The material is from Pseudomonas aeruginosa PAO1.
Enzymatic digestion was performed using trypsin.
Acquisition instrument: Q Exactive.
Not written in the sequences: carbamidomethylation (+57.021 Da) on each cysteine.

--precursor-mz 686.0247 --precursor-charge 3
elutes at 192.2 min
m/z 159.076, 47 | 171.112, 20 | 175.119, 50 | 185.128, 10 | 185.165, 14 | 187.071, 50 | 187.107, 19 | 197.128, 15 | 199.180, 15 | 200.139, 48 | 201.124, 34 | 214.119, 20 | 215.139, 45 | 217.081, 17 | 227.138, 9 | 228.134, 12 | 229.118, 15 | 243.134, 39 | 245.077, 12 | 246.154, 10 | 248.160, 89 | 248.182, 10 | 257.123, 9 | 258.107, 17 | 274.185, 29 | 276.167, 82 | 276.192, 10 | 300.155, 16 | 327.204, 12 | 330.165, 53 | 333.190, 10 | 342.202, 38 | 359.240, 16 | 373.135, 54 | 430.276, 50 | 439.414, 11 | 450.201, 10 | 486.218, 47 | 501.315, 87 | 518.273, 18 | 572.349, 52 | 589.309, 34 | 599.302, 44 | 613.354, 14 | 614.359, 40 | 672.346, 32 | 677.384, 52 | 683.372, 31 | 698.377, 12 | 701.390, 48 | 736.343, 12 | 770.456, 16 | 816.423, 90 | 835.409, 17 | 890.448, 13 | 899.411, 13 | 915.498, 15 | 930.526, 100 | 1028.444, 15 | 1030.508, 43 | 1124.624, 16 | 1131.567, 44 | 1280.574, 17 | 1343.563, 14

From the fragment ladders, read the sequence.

For precursor m/z 686.0247 and charge 3+: neutral mass 2055.052 Da.

y series, read from the C-terminus, starting from water plus a proton (19.018):
y1 175.119: +156.101 = R
y2 246.154: +71.035 = A
y3 359.240: +113.086 = L/I
y4 430.276: +71.036 = A
y5 501.315: +71.039 = A
y6 572.349: +71.034 = A
y7 701.390: +129.041 = E
y8 816.423: +115.033 = D
y9 915.498: +99.075 = V
y10 1030.508: +115.010 = D
y11 1131.567: +101.059 = T
What remains between the final y ion and the whole peptide (MH+)? 924.49 = an unassigned stretch

With a proton (1.007) as the starting point, the b ladder from the N-terminus reads:
b ion 187.071: +186.064 = a gap that may be W, or A + D, or E + G (this step gives no order)
b ion 258.107: +71.036 = A
b ion 373.135: +115.028 = D
b ion 486.218: +113.083 = L/I
b ion 599.302: +113.084 = L/I
b ion 698.377: +99.075 = V

Between the cleavages of b 698.377 and y 1131.567, by the precursor mass: 227.12 = a gap that may be A + R, or L/I + N, or Q + V (this step gives no order)

Combined: [186.064]ADLLV[227.12]TDVDEAAALAR. These steps give only the mass of each gap. Leu and Ile weigh the same, so both are written L.

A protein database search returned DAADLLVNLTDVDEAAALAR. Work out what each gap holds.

The gap of 186.064 is DA, calculated 186.064.
The gap of 227.12 is NL, calculated 227.127.
Whole peptide: calculated 2055.048 Da, measured 2055.052.

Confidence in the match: very strong
Identified fragments: a2 at 159.076 | y1 at 175.119 | int(AL) at 185.128 | b2 at 187.071 | int(LT-18) at 197.128 | int(NL-28) at 200.139 | int(DL-28) at 201.124 | int(VN) at 214.119 | int(LT) at 215.139 | int(TD) at 217.081 | int(NL) at 228.134 | int(DL) at 229.118 | int(DE) at 245.077 | y2 at 246.154 | b3 at 258.107 | int(ADL) at 300.155 | int(LVN) at 327.204 | int(LTD) at 330.165 | y7-18^2 at 342.202 | y3 at 359.240 | b4 at 373.135 | y4 at 430.276 | b5 at 486.218 | y5 at 501.315 | y6 at 572.349 | b6 at 599.302 | y7-18 at 683.372 | b7 at 698.377 | y7 at 701.390 | y8 at 816.423 | y9 at 915.498 | y10 at 1030.508 | y11 at 1131.567